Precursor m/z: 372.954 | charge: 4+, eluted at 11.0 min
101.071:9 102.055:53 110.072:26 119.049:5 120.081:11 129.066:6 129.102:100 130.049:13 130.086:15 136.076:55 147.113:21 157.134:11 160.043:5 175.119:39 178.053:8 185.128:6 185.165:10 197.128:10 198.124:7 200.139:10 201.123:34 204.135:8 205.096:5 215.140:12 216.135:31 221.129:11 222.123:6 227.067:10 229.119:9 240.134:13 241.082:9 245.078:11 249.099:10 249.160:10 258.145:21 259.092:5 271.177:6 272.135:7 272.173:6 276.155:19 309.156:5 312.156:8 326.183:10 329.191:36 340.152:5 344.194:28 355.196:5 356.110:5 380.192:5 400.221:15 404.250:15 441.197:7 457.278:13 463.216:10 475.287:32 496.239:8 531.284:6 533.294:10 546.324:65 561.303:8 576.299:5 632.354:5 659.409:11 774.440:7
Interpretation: SKQLEEDIAAKEK (99%)
Elemental formula: C63H109N17O24; Explained intensity: 48%; Bonds covered: 10 of 12; Order taken from the database: S1-K2
Explained peaks: imm. Q (101.071) | imm. E (102.055) | y1-H2O+ (129.102) | y1-NH3+ (130.086) | y1+ (147.113) | b2-H2O+ (198.124) | b2+ (216.135) | y2-H2O+ (258.145) | int(AAK) (271.177) | y2+ (276.155) | b3-H2O+ (326.183) | b3+ (344.194) | int(AAKE) (400.221) | y3+ (404.250) | b4+ (457.278) | y4+ (475.287) | y5+ (546.324) | y6+ (659.409) | y7+ (774.440)

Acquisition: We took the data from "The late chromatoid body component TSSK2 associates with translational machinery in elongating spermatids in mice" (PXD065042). The sample originates from Mus musculus. Sample details: strain: C57BL/6; material: testis lysate; treatment: anti-TSSK2 immunoprecipitation; extract: co-immunoprecipitation on Protein G beads. Digestion enzyme: trypsin. How were the spectra acquired? On Q Exactive HF, using HCD.